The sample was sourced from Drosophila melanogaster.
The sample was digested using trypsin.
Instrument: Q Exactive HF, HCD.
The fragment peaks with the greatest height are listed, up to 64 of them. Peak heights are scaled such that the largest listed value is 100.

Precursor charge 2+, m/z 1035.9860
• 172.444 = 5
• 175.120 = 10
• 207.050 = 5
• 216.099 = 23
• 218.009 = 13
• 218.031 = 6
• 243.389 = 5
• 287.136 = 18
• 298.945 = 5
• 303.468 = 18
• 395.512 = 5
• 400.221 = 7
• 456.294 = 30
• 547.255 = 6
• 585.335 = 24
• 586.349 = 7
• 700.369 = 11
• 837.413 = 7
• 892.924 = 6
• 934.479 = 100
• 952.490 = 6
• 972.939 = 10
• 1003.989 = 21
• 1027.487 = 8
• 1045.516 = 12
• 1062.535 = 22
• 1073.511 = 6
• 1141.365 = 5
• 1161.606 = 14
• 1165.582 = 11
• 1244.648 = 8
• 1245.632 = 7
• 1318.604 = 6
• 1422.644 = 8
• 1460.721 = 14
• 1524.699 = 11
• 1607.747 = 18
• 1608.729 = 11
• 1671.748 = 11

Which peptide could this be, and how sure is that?
NTAIM(+15.99)SEM(+15.99)VQPHDEPAIR [high, 99%]

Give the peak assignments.
* 175.12 = y1
* 456.29 = y4
* 585.34 = y5
* 700.37 = y6
* 837.41 = y7
* 934.48 = y8
* 1062.54 = y9
* 1161.61 = y10
* 1524.70 = y13
* 1671.75 = y14
* 892.92 = y15++
* 216.10 = b2
* 287.14 = b3
* 400.22 = b4
* 547.26 = b5
* 1045.52 = y9-NH3
* 1244.65 = y11-CH4SO
* 1460.72 = y13-CH4SO
* 1607.75 = y14-CH4SO
* 1422.64 = b13-CH4SO
* 1003.99 = prec-CH4SO++

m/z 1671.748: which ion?
The ion observed at m/z 1671.748 is y14. It represents the last 14 residues (MSEMVQPHDEPAIR), charge 1+.